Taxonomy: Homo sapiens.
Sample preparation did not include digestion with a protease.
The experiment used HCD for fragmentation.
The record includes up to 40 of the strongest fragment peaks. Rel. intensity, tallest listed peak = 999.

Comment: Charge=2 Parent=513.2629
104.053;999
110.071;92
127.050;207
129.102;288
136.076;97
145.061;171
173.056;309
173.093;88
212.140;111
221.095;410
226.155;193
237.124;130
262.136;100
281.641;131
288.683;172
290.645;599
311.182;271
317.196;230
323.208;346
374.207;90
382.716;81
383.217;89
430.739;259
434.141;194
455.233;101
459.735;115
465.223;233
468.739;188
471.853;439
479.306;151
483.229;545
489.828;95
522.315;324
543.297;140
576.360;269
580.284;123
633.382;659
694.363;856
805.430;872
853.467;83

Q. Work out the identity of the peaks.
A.
y2 221.095
y5 543.297
y8 853.467
b2 173.056
b5 483.229
b6 580.284
b6^2 290.645
b8 805.430
b9^2 468.739
b5-18 465.223
b6-18^2 281.641
b9-18^2 459.735
a2 145.061
a5 455.233
internal PK 226.155
internal GPR 311.182
internal PPK 323.208
internal RPPK 479.306
internal PRPPK 576.360
immonium M 104.053

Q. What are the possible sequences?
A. GDGPRPPKMA (99%)